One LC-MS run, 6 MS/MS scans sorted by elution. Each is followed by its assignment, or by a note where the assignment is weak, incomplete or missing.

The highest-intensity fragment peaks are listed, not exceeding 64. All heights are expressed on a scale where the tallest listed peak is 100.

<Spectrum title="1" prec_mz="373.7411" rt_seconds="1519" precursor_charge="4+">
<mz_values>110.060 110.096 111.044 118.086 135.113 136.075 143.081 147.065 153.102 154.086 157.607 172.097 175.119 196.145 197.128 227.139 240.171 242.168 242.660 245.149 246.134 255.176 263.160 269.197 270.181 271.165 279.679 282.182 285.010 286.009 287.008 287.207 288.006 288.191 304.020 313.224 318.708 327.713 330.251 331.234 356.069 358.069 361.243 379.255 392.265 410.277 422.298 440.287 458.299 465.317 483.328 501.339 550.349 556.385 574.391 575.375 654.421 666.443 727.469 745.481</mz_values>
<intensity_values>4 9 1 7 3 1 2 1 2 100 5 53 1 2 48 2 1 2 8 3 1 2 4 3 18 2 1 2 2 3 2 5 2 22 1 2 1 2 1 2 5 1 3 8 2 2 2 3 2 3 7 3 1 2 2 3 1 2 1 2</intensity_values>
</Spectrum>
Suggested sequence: no peptide assigned

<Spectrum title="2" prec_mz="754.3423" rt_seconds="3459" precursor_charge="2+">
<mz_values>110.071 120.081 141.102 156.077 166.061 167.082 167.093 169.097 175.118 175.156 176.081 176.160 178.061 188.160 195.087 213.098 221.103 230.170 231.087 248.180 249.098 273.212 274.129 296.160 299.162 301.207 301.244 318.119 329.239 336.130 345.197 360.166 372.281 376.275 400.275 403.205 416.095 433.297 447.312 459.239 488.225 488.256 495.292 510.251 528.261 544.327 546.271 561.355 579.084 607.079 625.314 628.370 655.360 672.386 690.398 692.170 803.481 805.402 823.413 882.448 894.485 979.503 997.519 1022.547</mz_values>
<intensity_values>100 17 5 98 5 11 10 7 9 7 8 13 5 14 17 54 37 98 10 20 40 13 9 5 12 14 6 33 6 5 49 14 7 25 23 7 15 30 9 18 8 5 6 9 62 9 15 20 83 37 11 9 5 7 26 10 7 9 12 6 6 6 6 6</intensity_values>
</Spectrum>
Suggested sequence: not identified

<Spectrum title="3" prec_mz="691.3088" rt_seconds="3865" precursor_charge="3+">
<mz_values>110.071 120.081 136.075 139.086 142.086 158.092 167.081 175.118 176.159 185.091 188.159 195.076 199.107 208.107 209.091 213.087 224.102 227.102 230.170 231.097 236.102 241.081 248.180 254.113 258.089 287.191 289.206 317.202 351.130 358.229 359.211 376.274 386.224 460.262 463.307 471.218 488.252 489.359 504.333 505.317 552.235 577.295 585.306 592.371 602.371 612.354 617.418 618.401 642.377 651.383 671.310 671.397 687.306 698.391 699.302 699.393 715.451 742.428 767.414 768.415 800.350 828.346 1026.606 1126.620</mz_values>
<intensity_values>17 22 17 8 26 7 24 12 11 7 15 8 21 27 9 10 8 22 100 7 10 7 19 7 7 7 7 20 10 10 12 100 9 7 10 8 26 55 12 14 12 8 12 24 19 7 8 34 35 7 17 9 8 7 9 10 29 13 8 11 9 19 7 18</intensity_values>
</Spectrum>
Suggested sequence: no reliable match

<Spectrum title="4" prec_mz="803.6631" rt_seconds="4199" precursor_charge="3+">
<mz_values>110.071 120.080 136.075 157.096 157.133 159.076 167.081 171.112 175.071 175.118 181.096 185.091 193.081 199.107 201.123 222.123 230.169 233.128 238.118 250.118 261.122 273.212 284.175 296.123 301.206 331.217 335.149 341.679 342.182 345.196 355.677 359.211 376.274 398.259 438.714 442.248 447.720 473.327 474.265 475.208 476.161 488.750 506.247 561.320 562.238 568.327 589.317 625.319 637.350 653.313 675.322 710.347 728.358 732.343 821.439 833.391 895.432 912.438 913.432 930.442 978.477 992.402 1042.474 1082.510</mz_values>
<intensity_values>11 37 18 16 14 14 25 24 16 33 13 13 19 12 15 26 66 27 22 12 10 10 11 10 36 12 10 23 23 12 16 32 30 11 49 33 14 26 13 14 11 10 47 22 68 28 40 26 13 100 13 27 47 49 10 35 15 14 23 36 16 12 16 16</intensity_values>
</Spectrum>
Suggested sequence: [TMT6plex]-EM[Oxidation]FPYEAST[Phospho]PTGISAS[Phospho]C[Carbamidomethyl]R 0.60; [TMT6plex]-EM[Oxidation]FPYEAS[Phospho]TPTGISAS[Phospho]C[Carbamidomethyl]R 0.25; [TMT6plex]-EM[Oxidation]FPYEAST[Phospho]PTGIS[Phospho]ASC[Carbamidomethyl]R 0.10
From protein: Lamina-associated polypeptide 2, isoforms beta/gamma (TMPO, P42167) | Location: 347-364
Peak assignments (best match):
120.080  imm F
136.075  imm Y
175.118  y(1)
230.169  whole tag
331.217  a(1)
335.149  y(2)
359.211  b(1)
442.248  b(2)-CH4SO
475.208  y(4)-H3PO4
506.247  b(2)
562.238  y(5)-H3PO4
589.317  b(3)-CH4SO
625.319  a(3)
653.313  b(3)
675.322  y(6)-H3PO4
732.343  y(7)-H3PO4
833.391  y(8)-H3PO4
913.432  b(5)
930.442  y(9)-H3PO4
978.477  b(6)-CH4SO
1042.474  b(6)

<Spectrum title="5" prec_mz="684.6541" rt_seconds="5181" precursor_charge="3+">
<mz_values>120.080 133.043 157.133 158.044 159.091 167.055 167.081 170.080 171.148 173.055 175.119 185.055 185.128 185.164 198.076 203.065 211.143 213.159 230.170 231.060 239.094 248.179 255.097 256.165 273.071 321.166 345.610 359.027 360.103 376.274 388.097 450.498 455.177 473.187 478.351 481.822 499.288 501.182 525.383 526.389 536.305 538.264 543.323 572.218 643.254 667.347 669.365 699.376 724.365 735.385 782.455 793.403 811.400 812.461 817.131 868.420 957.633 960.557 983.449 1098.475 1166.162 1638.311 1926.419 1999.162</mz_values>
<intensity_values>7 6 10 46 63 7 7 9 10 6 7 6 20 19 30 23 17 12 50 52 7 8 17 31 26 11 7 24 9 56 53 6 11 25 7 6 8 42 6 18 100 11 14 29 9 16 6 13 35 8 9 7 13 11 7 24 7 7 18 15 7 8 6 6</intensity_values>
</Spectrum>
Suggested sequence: unidentified

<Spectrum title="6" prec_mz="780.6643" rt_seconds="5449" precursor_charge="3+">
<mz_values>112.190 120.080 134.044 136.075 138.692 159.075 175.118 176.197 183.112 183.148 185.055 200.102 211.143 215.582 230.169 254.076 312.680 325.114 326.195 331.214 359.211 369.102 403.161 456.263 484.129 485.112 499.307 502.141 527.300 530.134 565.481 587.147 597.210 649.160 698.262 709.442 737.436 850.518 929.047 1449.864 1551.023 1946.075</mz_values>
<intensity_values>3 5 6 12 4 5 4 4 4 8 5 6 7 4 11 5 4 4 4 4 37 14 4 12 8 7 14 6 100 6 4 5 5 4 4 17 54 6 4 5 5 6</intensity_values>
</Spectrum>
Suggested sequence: [TMT6plex]-EPAPLLS[Phospho]AQYETLS[Phospho]DSDD 0.25; [TMT6plex]-EPAPLLS[Phospho]AQYETLSDS[Phospho]DD 0.20; [TMT6plex]-EPAPLLS[Phospho]AQYET[Phospho]LSDSDD 0.15; [TMT6plex]-EPAPLLS[Phospho]AQY[Phospho]ETLSDSDD 0.05
Peak assignments (best match):
134.044  y(1)
136.075  imm Y
183.148  internal-PL-CO
200.102  internal-AQ
211.143  internal-PL
230.169  whole tag
331.214  a(1)
359.211  b(1)
456.263  b(2)
499.307  a(3)
527.300  b(3)
709.442  a(5)
737.436  b(5)
850.518  b(6)

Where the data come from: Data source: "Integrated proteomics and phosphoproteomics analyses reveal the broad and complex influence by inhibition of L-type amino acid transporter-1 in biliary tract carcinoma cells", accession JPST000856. The origin of the sample is Homo sapiens. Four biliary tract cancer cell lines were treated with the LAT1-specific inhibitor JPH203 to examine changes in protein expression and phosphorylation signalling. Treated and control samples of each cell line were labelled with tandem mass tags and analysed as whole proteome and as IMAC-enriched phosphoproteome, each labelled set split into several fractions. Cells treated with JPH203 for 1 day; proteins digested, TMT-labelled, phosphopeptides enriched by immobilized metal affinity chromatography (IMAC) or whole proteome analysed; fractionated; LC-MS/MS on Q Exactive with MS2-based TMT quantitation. Conditions of this sample: strain: KKU-100; material: biliary tract cancer cells; extract: IMAC phosphopeptide enrichment. The protease here was trypsin. The spectra were recorded on Q Exactive.